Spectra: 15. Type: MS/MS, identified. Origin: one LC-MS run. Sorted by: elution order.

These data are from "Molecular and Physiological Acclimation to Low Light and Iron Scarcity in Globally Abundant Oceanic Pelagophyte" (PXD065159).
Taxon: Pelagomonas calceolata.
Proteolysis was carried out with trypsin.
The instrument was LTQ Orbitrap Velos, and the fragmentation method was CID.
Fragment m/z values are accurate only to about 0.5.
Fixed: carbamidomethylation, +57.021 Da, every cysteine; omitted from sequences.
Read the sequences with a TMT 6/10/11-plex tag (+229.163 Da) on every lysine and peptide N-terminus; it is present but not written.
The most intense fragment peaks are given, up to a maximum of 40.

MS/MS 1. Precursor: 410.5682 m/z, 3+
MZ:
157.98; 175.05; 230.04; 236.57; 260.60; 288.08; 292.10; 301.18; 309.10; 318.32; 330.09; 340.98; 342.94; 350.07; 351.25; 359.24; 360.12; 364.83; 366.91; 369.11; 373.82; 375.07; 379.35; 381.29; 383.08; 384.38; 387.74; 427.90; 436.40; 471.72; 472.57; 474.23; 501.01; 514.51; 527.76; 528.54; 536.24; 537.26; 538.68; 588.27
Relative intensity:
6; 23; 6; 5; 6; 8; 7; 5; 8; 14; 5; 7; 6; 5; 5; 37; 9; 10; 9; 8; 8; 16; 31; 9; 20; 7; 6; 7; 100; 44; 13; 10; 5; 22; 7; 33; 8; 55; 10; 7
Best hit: ARGQNDAIR
Confidence: 99%
Close rivals: none
Elemental formula: C47[13C]4H89N18[15N]O16
Precursor error: -0.9 ppm
Interpreted peaks: 175.05 -> y1; 288.08 -> y2; 359.24 -> y3; 474.23 -> y4; 588.27 -> y5; 301.18 -> b1; 436.40 -> b6++; 471.72 -> b7++; 528.54 -> b8++; 360.12 -> y3 iso1

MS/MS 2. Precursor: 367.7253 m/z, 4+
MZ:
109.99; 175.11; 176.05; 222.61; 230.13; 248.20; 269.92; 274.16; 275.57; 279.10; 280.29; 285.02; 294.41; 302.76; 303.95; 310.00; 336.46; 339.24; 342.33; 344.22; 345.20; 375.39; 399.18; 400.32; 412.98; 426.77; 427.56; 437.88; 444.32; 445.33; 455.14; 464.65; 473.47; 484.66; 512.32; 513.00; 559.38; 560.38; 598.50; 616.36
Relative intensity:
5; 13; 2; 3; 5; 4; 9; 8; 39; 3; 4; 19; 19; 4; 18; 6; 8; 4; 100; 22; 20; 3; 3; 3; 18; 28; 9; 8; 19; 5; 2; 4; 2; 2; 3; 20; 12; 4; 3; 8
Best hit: KQHGDVAVR
Confidence: 99%
Close rivals: none
Elemental formula: C58[13C]8H112N18[15N]2O17
Precursor error: -0.2 ppm
Protein's organism: Pelagomonas calceolata
Interpreted peaks: 175.11 -> y1; 274.16 -> y2; 345.20 -> y3; 444.32 -> y4; 222.61 -> y4++; 280.29 -> y5++; 616.36 -> y6; 294.41 -> b1++; 426.77 -> b3++; 303.95 -> b4+++; 513.00 -> b5++; 342.33 -> b5+++; 559.38 -> y5 or a1; 109.99 -> imm(H); 445.33 -> y4 iso1

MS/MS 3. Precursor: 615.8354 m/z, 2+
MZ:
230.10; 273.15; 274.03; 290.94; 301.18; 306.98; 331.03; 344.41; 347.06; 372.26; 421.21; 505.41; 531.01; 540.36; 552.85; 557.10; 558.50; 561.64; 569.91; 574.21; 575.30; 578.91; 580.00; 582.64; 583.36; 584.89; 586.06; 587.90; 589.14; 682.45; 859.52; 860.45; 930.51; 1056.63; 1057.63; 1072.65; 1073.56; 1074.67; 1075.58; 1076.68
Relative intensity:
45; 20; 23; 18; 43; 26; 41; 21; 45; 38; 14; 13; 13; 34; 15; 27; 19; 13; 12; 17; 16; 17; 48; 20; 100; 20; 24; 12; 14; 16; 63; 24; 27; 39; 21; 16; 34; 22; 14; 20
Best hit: AAPAAATSADR
Confidence: 99%
Close rivals: none
Elemental formula: C48[13C]4H88N15[15N]O18
Precursor error: -0.4 ppm
Protein's organism: Pelagomonas calceolata
Interpreted peaks: 859.52 -> y9; 930.51 -> y10; 301.18 -> b1; 372.26 -> b2; 540.36 -> b4; 682.45 -> b6; 1056.63 -> b10; 344.41 -> a2; 273.15 -> y2-NH3 or a1; 860.45 -> y9 iso1; 1057.63 -> b10 iso1

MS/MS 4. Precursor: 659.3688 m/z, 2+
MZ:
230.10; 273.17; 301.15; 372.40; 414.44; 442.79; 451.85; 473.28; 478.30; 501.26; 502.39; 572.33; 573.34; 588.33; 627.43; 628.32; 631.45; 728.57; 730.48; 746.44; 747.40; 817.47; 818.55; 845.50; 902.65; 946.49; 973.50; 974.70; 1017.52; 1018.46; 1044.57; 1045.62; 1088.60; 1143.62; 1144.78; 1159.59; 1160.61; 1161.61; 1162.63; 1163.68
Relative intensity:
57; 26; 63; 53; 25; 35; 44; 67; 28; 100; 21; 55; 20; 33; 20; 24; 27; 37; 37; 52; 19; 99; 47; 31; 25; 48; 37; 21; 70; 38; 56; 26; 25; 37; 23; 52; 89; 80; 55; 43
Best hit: AAESGTVGAAVR
Confidence: 99%
Close rivals: none
Elemental formula: C52[13C]4H97N16[15N]O19
Precursor error: -1.6 ppm
Interpreted peaks: 572.33 -> y6; 730.48 -> y8; 817.47 -> y9; 946.49 -> y10; 1017.52 -> y11; 301.15 -> b1; 501.26 -> b3; 588.33 -> b4; 746.44 -> b6; 845.50 -> b7; 902.65 -> b8; 973.50 -> b9; 1044.57 -> b10; 1143.62 -> b11; 627.43 -> b5-H2O; 628.32 -> b5-NH3; 273.17 -> a1; 473.28 -> y5 or a3; 502.39 -> b3 iso1; 573.34 -> y6 iso1; 747.40 -> b6 iso1; 818.55 -> y9 iso1; 974.70 -> b9 iso1; 1018.46 -> y11 iso1; 1045.62 -> b10 iso1; 1144.78 -> b11 iso1

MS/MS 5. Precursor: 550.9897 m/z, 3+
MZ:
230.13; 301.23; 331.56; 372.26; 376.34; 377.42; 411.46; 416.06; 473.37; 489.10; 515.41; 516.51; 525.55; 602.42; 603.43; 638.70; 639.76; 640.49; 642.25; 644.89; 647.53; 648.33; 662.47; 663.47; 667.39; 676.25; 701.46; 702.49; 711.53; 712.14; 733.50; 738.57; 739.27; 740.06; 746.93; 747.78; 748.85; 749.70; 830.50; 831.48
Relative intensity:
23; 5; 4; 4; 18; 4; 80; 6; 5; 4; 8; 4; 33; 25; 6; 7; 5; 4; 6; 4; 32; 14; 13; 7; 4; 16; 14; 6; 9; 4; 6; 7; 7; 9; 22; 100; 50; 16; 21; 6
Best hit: AATEVEAAFRK
Confidence: 99%
Close rivals: none
Elemental formula: C68[13C]8H125N17[15N]2O21
Precursor error: -2.0 ppm
Protein's organism: Pelagomonas calceolata
Interpreted peaks: 376.34 -> y1; 411.46 -> y5++; 525.55 -> y7++; 640.49 -> y9++; 676.25 -> y10++; 301.23 -> b1; 372.26 -> b2; 473.37 -> b3; 602.42 -> b4; 701.46 -> b5; 830.50 -> b6; 515.41 -> y2-NH3; 662.47 -> y3-NH3; 733.50 -> y4-NH3; 377.42 -> y1 iso1; 603.43 -> b4 iso1; 663.47 -> y3-NH3 iso1; 702.49 -> b5 iso1; 831.48 -> b6 iso1

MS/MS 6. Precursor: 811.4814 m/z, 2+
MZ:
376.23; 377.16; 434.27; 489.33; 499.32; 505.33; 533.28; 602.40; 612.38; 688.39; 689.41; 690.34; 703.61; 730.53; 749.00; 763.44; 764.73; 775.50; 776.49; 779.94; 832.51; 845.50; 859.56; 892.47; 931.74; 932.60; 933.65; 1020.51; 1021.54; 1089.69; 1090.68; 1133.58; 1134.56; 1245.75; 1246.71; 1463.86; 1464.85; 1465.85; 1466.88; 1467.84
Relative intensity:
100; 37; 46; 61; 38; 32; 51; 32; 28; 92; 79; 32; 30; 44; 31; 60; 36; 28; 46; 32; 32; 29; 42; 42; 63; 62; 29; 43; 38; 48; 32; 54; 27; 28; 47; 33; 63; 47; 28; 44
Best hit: FGVTEEQIIK
Confidence: 99%
Close rivals: none
Elemental formula: C69[13C]8H126N14[15N]2O21
Precursor error: -0.6 ppm
Protein's organism: Pelagomonas calceolata
Interpreted peaks: 376.23 -> y1; 489.33 -> y2; 602.40 -> y3; 730.53 -> y4; 859.56 -> y5; 1089.69 -> y7; 1245.75 -> y9; 434.27 -> b2; 533.28 -> b3; 763.44 -> b5; 892.47 -> b6; 1020.51 -> b7; 1133.58 -> b8; 1246.71 -> b9; 505.33 -> a3; 1090.68 -> y7 iso1; 1134.56 -> b8 iso1

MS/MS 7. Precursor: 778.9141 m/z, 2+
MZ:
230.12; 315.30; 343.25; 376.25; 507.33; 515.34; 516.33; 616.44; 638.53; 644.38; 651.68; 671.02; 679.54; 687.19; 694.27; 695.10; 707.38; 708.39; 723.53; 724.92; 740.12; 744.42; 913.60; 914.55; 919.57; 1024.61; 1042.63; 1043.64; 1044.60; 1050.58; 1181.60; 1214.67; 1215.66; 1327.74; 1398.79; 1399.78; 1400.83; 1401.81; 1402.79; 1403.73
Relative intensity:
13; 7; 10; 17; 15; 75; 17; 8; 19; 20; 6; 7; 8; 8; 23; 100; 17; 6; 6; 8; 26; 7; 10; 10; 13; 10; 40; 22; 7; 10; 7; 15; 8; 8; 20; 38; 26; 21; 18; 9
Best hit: LGDEQFMMK
Confidence: 99%
Close rivals: none
Elemental formula: C63[13C]8H115N13[15N]2O19S2
Precursor error: -0.5 ppm
Protein's organism: Pelagomonas calceolata
Interpreted peaks: 376.25 -> y1; 507.33 -> y2; 638.53 -> y3; 913.60 -> y5; 1042.63 -> y6; 1214.67 -> y8; 343.25 -> b1; 515.34 -> b3; 644.38 -> b4; 919.57 -> b6; 1050.58 -> b7; 1181.60 -> b8; 1024.61 -> y6-H2O; 315.30 -> a1; 616.44 -> a4; 744.42 -> a5; 516.33 -> b3 iso1; 1043.64 -> y6 iso1; 1215.66 -> y8 iso1

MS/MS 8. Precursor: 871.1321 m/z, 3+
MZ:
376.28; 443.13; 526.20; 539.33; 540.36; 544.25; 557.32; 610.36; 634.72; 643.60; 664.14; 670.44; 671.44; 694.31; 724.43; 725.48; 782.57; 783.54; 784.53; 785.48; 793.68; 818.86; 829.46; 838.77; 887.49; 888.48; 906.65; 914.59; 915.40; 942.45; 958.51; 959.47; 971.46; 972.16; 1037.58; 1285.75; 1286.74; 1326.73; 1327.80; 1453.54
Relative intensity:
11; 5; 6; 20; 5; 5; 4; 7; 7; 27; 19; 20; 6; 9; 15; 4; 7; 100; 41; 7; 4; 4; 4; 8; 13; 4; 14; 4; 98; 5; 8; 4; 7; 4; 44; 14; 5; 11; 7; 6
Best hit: DIVIIPGCQTPTEAYNAYK
Confidence: 99%
Close rivals: none
Elemental formula: C112[13C]8H189N25[15N]2O35S
Precursor error: -0.9 ppm
Interpreted peaks: 376.28 -> y1; 539.33 -> y2; 610.36 -> y3; 724.43 -> y4; 887.49 -> y5; 958.51 -> y6; 544.25 -> y7++; 1285.75 -> y9; 643.60 -> y9++; 694.31 -> y10++; 915.40 -> y14++; 971.46 -> y15++; 557.32 -> b3; 670.44 -> b4; 783.54 -> b5; 1326.73 -> b10; 664.14 -> b10++; 906.65 -> y14-NH3++; 540.36 -> y2 iso1; 671.44 -> b4 iso1; 725.48 -> y4 iso1; 784.53 -> b5 iso1; 888.48 -> y5 iso1; 959.47 -> y6 iso1; 1286.74 -> y9 iso1; 1327.80 -> b10 iso1

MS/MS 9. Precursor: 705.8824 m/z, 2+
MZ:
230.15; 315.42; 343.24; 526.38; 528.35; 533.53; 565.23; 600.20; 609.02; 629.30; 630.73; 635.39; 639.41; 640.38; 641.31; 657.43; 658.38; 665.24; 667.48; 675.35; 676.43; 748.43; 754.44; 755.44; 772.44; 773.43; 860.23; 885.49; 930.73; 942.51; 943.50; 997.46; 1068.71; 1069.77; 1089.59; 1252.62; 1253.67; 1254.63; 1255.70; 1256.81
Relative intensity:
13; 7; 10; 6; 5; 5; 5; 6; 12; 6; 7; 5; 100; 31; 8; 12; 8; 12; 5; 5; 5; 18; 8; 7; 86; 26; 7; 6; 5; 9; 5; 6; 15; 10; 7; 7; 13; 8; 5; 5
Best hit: IANEDLGFFR
Confidence: 99%
Close rivals: none
Elemental formula: C62[13C]4H100N15[15N]O18
Precursor error: -0.3 ppm
Protein's organism: Pelagomonas calceolata
Interpreted peaks: 526.38 -> y4; 639.41 -> y5; 754.44 -> y6; 997.46 -> y8; 1068.71 -> y9; 343.24 -> b1; 528.35 -> b3; 657.43 -> b4; 772.44 -> b5; 885.49 -> b6; 942.51 -> b7; 1089.59 -> b8; 315.42 -> a1; 629.30 -> a4; 640.38 -> y5 iso1; 773.43 -> b5 iso1; 943.50 -> b7 iso1; 1069.77 -> y9 iso1

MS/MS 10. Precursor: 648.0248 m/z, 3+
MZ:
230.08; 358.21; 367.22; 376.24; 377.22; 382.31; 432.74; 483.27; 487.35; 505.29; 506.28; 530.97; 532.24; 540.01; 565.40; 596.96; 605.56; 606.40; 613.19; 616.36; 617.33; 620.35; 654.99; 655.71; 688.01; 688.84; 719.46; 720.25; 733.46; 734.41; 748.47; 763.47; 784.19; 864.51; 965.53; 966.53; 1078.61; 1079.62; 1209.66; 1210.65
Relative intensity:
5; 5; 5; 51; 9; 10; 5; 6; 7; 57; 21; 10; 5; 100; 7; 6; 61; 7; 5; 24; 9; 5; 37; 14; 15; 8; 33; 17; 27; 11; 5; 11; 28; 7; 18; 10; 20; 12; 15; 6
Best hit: LYSGISDLMVEEK
Confidence: 99%
Close rivals: none
Elemental formula: C81[13C]8H146N16[15N]2O27S
Precursor error: -0.5 ppm
Protein's organism: Pelagomonas calceolata
Interpreted peaks: 376.24 -> y1; 505.29 -> y2; 733.46 -> y4; 367.22 -> y4++; 864.51 -> y5; 432.74 -> y5++; 763.47 -> b5; 382.31 -> b5++; 965.53 -> b7; 483.27 -> b7++; 1078.61 -> b8; 540.01 -> b8++; 1209.66 -> b9; 605.56 -> b9++; 654.99 -> b10++; 784.19 -> b12++; 487.35 -> y2-H2O; 616.36 -> y3-H2O; 530.97 -> b8-H2O++; 565.40 -> a3; 377.22 -> y1 iso1; 734.41 -> y4 iso1; 966.53 -> b7 iso1; 1079.62 -> b8 iso1; 1210.65 -> b9 iso1

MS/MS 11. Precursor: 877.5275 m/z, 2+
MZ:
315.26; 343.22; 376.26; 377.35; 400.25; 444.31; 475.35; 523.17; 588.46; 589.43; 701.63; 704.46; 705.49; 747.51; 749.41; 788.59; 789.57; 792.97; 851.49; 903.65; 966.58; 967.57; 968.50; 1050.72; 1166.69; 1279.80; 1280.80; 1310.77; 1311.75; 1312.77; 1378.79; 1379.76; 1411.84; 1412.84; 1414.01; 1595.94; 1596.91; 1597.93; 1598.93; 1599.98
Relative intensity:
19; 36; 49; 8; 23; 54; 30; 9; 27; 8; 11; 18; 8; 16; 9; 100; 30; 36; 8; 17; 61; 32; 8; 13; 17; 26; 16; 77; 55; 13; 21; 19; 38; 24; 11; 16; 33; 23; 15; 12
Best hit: ITPYFDSLLVK
Confidence: 99%
Close rivals: none
Elemental formula: C79[13C]8H138N14[15N]2O21
Precursor error: -1.5 ppm
Protein's organism: Pelagomonas calceolata
Interpreted peaks: 376.26 -> y1; 475.35 -> y2; 588.46 -> y3; 701.63 -> y4; 788.59 -> y5; 903.65 -> y6; 1050.72 -> y7; 1310.77 -> y9; 1411.84 -> y10; 343.22 -> b1; 444.31 -> b2; 704.46 -> b4; 851.49 -> b5; 966.58 -> b6; 1166.69 -> b8; 1279.80 -> b9; 1378.79 -> b10; 315.26 -> a1; 377.35 -> y1 iso1; 589.43 -> y3 iso1; 705.49 -> b4 iso1; 789.57 -> y5 iso1; 967.57 -> b6 iso1; 1280.80 -> b9 iso1; 1311.75 -> y9 iso1; 1379.76 -> b10 iso1; 1412.84 -> y10 iso1

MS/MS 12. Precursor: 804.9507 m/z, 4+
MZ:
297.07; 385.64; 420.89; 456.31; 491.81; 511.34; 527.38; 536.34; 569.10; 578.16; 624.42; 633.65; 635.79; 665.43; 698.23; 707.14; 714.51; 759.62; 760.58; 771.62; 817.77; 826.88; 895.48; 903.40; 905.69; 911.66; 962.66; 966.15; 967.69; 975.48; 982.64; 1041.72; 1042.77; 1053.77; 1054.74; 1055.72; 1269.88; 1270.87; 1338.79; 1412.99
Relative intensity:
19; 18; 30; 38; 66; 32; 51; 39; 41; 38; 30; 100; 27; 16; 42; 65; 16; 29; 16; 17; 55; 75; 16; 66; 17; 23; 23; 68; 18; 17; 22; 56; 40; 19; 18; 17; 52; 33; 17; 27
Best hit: VVAAQAAAAATEEPAAPAQPPLGPALLGPQPI
Confidence: 90%
Close rivals: none
Elemental formula: C143[13C]4H239N36[15N]O43
Precursor error: -0.6 ppm
Interpreted peaks: 511.34 -> y5; 624.42 -> y6; 905.69 -> y9; 962.66 -> y10; 1269.88 -> y13; 420.89 -> b7++; 911.66 -> b8; 982.64 -> b9; 1053.77 -> b10; 527.38 -> b10++; 707.14 -> b13++; 826.88 -> b16++; 817.77 -> b16-H2O++; 1270.87 -> y13 iso1

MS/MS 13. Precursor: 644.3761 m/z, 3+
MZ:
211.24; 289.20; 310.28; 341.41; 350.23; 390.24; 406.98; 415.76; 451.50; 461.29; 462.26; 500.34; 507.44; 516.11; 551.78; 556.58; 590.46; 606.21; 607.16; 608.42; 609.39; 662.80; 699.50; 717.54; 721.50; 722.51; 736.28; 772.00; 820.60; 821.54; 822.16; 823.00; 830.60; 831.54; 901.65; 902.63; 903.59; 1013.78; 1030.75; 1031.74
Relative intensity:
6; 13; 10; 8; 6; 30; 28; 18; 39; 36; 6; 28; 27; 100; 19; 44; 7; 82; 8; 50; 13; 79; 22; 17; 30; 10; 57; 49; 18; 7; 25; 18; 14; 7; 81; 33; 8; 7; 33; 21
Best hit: ALESSLAPIVIFATNR
Confidence: 99%
Close rivals: none
Elemental formula: C85[13C]4H148N21[15N]O25
Precursor error: -1.3 ppm
Interpreted peaks: 289.20 -> y2; 390.24 -> y3; 461.29 -> y4; 608.42 -> y5; 721.50 -> y6; 820.60 -> y7; 1030.75 -> y9; 516.11 -> y9++; 551.78 -> y10++; 717.54 -> b5; 830.60 -> b6; 901.65 -> b7; 451.50 -> b7++; 556.58 -> b9++; 606.21 -> b10++; 662.80 -> b11++; 736.28 -> b12++; 822.16 -> b14++; 590.46 -> y5-H2O; 1013.78 -> y9-NH3; 699.50 -> b5-H2O; 462.26 -> y4 iso1; 609.39 -> y5 iso1; 722.51 -> y6 iso1; 821.54 -> y7 iso1; 831.54 -> b6 iso1; 902.63 -> b7 iso1; 1031.74 -> y9 iso1

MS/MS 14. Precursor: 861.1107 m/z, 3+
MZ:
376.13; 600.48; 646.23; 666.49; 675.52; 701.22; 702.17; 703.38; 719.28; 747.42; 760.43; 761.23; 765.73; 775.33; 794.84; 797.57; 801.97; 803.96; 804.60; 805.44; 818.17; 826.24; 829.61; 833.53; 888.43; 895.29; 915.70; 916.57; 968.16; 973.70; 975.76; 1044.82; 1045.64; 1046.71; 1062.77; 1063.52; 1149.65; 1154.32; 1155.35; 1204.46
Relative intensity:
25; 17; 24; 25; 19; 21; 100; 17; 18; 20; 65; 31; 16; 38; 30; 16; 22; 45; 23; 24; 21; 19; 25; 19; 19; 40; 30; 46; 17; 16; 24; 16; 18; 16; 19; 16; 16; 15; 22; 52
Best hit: QITDLDSFLSAVSSIEDGEAVR
Confidence: 90%
Close rivals: none
Elemental formula: C108[13C]4H182N27[15N]O41
Precursor error: -0.7 ppm
Protein's organism: Pelagomonas calceolata
Interpreted peaks: 646.23 -> y6; 775.33 -> y7; 888.43 -> y8; 975.76 -> y9; 1062.77 -> y10; 915.70 -> b6; 1149.65 -> b8; 760.43 -> b12++; 803.96 -> b13++; 1204.46 -> b21++; 702.17 -> b11-H2O++; 895.29 -> b15-H2O++; 1045.64 -> y10-NH3 or b18-H2O++

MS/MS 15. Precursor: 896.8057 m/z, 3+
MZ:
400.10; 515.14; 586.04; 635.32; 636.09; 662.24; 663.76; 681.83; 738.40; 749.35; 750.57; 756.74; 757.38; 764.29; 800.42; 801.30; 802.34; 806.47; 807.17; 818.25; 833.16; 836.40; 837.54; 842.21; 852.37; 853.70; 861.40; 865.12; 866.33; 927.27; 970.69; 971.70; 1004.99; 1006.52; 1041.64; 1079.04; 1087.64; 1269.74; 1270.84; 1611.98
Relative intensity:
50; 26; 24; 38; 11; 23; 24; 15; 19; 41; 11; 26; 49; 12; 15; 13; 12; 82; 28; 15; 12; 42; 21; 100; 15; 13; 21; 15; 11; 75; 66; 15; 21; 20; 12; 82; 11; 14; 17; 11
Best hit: GVTVVDAVAEVGDAVAVASSFDPQR
Confidence: 99%
Close rivals: none
Elemental formula: C114[13C]4H191N30[15N]O40
Precursor error: -0.6 ppm
Interpreted peaks: 400.10 -> y3; 515.14 -> y4; 662.24 -> y5; 749.35 -> y6; 836.40 -> y7; 1006.52 -> y9; 681.83 -> y13++; 800.42 -> b6; 1041.64 -> b9; 1269.74 -> b11; 635.32 -> b11++; 663.76 -> b12++; 757.38 -> b14++; 1611.98 -> b15; 806.47 -> b15++; 842.21 -> b16++; 927.27 -> b18++; 1087.64 -> b21++; 818.25 -> y7-H2O; 833.16 -> b16-H2O++; 1004.99 -> b20-H2O++; 586.04 -> b10++ or b4; 970.69 -> b19++ or b8; 837.54 -> y7 iso1